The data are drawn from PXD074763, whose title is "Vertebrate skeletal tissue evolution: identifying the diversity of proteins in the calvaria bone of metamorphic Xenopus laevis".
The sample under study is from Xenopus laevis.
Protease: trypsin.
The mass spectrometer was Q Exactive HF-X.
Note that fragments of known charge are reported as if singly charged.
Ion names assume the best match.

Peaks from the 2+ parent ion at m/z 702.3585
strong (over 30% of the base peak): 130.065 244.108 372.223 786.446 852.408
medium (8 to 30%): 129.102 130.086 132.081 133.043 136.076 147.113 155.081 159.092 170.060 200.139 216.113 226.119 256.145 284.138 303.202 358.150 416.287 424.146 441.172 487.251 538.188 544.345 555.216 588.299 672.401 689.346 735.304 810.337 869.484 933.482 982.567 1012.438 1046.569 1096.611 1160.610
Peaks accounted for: y1 at 147.113, y3 at 303.202, y4 at 416.287, y6 at 544.345, y7 at 672.401, y8 at 786.446, y9 at 933.482, y10 at 1046.569, y11 at 1160.610, b2 at 244.108, b3 at 358.150, y1-H2O at 129.102, y1-NH3 at 130.086, y9-CH4SO at 869.484, y10-CH4SO at 982.567, y11-CH4SO at 1096.611, a2 at 216.113, imm(W) at 159.092
Peptide call: GWNLM[Oxidation]NQGALGVK, probability 0.99
Modified residues: oxidation on M5; Molecular formula: C61H98N18O18S; Calculated monoisotopic mass: 1402.7027 Da; Precursor error: -0.2 ppm; Share of listed intensity explained: 43%; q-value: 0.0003; Precursor neutral mass: 1402.702 Da